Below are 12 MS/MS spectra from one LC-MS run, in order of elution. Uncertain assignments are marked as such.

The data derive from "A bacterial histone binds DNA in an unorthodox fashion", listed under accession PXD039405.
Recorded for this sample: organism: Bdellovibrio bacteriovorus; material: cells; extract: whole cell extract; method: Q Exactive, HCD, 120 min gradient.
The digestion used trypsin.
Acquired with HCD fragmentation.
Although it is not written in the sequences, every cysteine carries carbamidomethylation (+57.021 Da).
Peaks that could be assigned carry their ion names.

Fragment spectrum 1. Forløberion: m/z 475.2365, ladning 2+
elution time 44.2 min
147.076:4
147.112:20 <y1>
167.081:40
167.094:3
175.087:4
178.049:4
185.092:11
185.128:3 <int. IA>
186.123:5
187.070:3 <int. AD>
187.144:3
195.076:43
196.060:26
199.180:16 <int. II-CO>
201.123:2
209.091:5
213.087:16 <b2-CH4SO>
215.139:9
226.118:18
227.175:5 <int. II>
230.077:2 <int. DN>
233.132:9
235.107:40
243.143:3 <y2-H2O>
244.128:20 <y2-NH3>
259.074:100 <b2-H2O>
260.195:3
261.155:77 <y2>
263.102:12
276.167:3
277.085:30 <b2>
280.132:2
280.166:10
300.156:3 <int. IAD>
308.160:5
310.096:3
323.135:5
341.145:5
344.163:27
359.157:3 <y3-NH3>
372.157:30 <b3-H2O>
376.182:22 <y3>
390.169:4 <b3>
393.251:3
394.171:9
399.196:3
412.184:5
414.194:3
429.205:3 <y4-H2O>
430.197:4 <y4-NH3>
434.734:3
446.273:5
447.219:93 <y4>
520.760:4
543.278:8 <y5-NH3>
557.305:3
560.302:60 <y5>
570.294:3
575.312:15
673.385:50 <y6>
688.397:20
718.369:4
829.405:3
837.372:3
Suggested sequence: EM(+15.99)IIADNK
Confidence: very high

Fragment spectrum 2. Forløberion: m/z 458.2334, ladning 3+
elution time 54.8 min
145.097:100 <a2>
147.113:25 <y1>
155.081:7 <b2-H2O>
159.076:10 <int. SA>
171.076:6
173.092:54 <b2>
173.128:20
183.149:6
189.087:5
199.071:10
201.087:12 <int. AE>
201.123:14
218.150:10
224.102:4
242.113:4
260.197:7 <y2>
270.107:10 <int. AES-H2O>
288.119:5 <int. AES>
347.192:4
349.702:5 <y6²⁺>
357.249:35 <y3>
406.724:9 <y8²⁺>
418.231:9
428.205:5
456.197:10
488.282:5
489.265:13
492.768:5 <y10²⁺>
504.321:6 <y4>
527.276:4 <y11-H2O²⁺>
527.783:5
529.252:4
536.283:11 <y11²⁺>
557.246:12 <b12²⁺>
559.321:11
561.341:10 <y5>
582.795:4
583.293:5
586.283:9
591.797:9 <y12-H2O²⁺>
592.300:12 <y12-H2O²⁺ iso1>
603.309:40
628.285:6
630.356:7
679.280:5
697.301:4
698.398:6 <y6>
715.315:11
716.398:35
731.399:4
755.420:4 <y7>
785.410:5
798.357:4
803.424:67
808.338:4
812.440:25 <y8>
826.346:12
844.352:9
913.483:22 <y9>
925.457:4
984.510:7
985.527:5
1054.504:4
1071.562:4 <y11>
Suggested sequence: TAESATGGHGFPLK
Confidence: very high
Probably mixed in: ISINAAEAK (2+, m/z 458.76): b2 201.123, y2 218.150, y3 347.192, y4 418.231, y5 489.265, y6 603.309, y7 716.398, y8 803.424

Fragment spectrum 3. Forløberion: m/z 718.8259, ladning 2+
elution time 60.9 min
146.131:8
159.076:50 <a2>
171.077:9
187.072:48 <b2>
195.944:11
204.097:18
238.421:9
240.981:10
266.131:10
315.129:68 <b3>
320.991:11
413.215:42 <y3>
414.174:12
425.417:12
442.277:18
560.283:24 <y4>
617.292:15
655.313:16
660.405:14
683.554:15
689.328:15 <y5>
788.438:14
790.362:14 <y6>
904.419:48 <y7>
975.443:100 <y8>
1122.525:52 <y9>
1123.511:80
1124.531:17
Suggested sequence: DAQFANTEFHEK
Confidence: very high

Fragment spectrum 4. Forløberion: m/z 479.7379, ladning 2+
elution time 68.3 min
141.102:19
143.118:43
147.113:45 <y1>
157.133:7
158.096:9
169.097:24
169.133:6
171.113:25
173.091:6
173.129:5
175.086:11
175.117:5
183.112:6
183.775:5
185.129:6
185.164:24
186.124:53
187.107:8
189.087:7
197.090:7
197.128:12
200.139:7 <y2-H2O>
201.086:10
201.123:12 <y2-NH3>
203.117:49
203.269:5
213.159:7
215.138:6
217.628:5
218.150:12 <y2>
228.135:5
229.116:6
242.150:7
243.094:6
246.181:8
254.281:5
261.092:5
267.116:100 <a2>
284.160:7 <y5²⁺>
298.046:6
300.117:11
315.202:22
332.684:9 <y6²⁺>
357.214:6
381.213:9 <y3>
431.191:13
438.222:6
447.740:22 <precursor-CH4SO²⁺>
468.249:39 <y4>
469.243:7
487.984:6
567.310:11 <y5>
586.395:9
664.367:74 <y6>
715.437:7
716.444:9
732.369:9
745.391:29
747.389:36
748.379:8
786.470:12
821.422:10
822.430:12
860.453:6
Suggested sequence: M(+15.99)FPVSYAK
Confidence: very high
Probably mixed in: AVAEIVQVK (2+, m/z 478.79): b2 171.113, b3 242.150, y2 246.181, y5 586.395, y6 715.437, y7 786.470

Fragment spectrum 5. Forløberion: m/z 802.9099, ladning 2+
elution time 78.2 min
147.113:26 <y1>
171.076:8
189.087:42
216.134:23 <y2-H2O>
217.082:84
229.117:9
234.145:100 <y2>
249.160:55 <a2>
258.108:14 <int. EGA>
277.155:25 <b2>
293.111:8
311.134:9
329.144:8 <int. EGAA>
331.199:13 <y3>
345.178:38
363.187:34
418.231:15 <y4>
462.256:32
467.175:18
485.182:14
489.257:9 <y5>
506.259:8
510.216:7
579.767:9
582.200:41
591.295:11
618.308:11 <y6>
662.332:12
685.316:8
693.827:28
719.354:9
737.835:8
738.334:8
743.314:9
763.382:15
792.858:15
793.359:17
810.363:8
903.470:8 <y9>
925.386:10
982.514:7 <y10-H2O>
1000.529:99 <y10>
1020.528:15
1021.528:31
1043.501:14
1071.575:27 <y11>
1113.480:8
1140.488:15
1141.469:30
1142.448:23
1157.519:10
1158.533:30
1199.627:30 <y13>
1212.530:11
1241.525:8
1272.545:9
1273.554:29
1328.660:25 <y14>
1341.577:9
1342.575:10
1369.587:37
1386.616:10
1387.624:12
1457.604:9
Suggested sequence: LYEGAAPTAIEASPSK
Confidence: very high

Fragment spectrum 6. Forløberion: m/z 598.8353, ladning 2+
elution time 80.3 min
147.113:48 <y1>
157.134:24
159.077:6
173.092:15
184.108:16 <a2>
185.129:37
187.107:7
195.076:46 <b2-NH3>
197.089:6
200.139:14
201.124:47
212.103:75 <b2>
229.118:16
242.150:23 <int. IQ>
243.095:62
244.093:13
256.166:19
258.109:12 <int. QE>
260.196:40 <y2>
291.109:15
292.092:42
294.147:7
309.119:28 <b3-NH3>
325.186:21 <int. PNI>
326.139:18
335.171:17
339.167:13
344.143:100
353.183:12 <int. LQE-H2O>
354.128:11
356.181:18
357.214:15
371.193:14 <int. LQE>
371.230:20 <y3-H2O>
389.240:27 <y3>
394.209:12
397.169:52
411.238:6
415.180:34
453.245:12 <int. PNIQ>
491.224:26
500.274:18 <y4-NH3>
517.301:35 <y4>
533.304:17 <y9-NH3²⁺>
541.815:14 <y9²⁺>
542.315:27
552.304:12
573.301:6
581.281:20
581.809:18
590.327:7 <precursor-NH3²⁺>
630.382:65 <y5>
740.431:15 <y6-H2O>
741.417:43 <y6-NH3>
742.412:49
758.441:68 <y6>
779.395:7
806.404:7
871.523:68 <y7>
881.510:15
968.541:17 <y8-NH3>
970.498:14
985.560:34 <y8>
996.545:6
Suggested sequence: NPNIQLQELK
Confidence: very high

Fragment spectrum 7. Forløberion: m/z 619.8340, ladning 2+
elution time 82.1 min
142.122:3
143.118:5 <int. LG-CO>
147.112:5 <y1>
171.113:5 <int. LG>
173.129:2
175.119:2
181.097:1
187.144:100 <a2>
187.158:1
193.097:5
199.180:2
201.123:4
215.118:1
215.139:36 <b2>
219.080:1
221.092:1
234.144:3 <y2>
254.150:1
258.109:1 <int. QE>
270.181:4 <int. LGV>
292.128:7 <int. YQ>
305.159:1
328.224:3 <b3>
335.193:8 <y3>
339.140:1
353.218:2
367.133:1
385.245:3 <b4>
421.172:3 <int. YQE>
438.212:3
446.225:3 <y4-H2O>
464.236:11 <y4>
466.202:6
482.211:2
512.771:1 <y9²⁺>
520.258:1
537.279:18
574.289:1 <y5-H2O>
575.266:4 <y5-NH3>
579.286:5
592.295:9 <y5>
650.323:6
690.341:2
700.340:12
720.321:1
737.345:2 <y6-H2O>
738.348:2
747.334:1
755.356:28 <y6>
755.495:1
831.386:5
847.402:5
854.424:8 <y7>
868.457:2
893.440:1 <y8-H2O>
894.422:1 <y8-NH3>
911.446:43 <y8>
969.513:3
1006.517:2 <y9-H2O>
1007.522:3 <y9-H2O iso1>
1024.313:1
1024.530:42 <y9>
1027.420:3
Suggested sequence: TILGVYQETSK
Confidence: very high

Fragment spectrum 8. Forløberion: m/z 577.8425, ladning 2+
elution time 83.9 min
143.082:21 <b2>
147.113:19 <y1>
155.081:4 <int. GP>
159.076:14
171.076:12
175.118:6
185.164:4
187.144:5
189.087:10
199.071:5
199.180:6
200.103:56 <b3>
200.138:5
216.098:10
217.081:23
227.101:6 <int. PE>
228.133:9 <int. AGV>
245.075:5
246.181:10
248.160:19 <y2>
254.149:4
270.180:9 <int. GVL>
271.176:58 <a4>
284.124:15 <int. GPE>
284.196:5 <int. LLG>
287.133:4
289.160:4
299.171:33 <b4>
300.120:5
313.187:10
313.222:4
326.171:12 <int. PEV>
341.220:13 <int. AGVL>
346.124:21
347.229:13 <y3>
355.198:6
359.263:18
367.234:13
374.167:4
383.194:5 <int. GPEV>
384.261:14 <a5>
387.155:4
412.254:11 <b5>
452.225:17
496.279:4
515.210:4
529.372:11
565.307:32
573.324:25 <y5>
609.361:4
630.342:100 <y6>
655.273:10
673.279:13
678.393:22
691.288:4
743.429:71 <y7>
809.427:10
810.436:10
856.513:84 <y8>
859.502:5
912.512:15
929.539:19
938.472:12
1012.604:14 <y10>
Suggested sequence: AAGVLLGPEVTK
Confidence: very high
Probably mixed in: TDEMLIYNR (2+, m/z 577.78): y1 175.118, b2 217.081, y2 289.160, b3 346.124, y3 452.225, y4 565.307, y5 678.393, y6 809.427, y7 938.472

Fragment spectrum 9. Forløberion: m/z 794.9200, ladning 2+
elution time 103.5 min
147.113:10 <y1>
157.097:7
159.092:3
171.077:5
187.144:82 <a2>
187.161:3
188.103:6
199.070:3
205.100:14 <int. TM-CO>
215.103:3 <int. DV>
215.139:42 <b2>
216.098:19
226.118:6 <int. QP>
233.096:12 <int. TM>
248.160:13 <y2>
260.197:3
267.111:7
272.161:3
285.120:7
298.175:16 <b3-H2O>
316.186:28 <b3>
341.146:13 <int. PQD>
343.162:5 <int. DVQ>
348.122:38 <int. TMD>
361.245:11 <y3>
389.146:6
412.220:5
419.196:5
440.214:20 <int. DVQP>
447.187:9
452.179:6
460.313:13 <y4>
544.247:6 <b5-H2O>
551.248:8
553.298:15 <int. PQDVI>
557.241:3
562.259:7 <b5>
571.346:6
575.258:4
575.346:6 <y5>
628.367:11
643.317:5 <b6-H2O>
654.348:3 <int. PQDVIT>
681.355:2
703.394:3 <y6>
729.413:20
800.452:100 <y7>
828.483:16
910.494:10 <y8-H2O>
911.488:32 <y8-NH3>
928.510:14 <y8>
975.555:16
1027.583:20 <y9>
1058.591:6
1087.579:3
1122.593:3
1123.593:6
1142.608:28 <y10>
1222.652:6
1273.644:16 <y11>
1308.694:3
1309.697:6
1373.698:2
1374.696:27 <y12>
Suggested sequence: TITMDVQPQDVITK
Confidence: very high

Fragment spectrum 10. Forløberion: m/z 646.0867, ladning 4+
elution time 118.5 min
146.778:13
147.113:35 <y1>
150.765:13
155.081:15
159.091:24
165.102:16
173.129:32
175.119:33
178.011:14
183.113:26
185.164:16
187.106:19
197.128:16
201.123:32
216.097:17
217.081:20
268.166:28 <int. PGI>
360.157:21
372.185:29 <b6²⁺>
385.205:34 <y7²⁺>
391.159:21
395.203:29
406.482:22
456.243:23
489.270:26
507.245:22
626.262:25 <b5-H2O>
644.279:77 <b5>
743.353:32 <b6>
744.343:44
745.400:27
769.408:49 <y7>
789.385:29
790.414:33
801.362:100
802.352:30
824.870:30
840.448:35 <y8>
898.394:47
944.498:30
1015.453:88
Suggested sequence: HYQTNVPGIYAIGDVIAGPM(+15.99)LAHK
Confidence: low

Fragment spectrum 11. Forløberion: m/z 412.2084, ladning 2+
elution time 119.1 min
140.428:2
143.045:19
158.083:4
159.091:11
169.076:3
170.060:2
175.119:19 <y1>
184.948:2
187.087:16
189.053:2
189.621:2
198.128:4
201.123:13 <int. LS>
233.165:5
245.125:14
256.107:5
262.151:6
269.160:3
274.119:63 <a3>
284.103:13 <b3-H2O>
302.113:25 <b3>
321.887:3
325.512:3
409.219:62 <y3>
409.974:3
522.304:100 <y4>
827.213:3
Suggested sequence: GPM(+15.99)LSFR
Confidence: very low
Other candidates: DNALFSR at M+1 (very low)
The evidence is split between these peptides.

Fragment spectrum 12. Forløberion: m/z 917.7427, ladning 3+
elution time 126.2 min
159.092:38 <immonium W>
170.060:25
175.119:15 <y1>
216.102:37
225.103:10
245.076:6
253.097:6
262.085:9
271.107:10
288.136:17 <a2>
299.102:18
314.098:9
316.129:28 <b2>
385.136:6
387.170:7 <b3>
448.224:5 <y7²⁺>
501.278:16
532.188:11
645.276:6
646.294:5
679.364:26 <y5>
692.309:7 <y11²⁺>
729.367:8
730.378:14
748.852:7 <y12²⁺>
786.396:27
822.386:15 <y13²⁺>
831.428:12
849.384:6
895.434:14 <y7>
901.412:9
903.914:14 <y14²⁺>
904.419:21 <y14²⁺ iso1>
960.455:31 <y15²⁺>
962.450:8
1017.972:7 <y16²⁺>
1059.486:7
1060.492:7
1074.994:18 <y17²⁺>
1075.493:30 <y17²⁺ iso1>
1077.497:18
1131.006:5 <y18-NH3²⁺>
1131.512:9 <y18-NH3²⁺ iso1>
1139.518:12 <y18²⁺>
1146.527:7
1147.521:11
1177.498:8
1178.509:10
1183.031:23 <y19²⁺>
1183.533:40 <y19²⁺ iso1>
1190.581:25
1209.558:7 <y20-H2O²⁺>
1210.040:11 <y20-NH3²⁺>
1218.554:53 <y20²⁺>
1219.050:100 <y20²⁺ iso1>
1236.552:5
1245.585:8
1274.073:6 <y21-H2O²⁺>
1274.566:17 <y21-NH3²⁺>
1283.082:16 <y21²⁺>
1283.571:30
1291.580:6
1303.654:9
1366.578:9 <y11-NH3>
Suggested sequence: WEASENDLYFLMQNDTDSFNRR
Confidence: very high
Probably mixed in: NM(+15.99)ITGAAQMDGAILVVSSADGPMPQTR (3+, m/z 916.44): b2 262.085, y4 501.278, y6 729.367, y7 786.396, y10 1059.486, y11 1146.527, b12 1177.498, y12 1245.585